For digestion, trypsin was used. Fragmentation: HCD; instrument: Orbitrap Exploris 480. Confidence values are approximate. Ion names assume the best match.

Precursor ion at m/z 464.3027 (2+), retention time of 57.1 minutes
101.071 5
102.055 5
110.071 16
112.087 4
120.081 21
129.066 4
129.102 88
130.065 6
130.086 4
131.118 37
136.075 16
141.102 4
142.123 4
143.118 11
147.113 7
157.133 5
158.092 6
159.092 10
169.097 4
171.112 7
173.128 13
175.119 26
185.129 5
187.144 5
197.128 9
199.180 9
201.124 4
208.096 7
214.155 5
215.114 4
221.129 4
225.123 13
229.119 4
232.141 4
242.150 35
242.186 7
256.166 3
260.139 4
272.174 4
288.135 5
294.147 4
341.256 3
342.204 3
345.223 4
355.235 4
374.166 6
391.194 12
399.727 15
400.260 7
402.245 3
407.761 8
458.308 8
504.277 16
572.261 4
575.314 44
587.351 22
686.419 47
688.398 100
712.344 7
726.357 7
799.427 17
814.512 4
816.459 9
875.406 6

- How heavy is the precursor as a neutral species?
  926.591 Da, where the mass equals 2 times (m/z − 1.00728).

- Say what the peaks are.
  y1 +R: 175.12
y2 +G: 232.14
y3 +L: 345.22
y4 +I: 458.31
y5 +E: 587.35
y6 +V: 686.42
y7 +K: 814.51
y7^2: 407.76
b2 +LK: 242.19
b3 +V: 341.26
y1-NH3: 158.09
y2-NH3: 215.11
immonium E: 102.06
immonium R-NH3: 112.09

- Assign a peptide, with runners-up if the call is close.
  LKVEILGR
Match probability: 0.99
Probably co-isolated: LQLALSER/2 at m/z 465.27, with b2 242.15, b3 355.24, y3 391.19, y4 504.28, y5 575.31, y6 688.40, y7 816.46